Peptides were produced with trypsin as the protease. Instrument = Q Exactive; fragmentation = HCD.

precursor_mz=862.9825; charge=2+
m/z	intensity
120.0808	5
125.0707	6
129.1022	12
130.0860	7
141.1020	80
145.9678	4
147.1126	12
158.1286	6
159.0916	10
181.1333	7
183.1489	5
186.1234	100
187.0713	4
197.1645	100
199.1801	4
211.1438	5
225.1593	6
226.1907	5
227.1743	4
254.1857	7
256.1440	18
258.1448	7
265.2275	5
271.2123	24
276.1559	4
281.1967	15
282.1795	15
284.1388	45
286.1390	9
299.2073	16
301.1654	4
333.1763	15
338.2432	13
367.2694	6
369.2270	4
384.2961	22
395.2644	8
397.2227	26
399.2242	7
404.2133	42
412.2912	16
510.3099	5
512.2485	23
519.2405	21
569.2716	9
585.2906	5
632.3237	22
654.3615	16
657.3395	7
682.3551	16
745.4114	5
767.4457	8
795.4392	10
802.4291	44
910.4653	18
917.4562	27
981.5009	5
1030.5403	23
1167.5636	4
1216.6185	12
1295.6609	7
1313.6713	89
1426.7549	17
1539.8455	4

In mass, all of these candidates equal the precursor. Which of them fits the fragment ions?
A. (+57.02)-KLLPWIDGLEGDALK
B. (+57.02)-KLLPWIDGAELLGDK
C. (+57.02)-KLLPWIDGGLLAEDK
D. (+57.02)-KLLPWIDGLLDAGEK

D

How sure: 0.90
Peak identities:
- y1, 147.1126
- y2, 276.1559
- y3, 333.1763
- y4, 404.2133
- y5, 519.2405
- y6, 632.3237
- y7, 745.4114
- y8, 802.4291
- y9, 917.4562
- y10, 1030.5403
- y11, 1216.6185
- y12, 1313.6713
- y12^2, 657.3395
- y13, 1426.7549
- y14, 1539.8455
- b1, 186.1234
- b2, 299.2073
- b3, 412.2912
- y1-18, 129.1022
- y1-17, 130.0860
- y2-18, 258.1448
- y12-18, 1295.6609
- b2-18, 281.1967
- b2-17, 282.1795
- b3-17, 395.2644
- a1, 158.1286
- a2, 271.2123
- a3, 384.2961
- internal LP-28, 183.1489
- internal DA, 187.0713
- internal LL-28, 199.1801
- internal LP, 211.1438
- internal LL, 227.1743
- internal PW-28, 256.1440
- internal PW, 284.1388
- internal IDG, 286.1390
- internal LPW, 397.2227
- internal IDGL, 399.2242
- internal LLPW, 510.3099
- internal PWID, 512.2485
- internal PWIDG, 569.2716
- internal PWIDGL, 682.3551
- imm W, 159.0916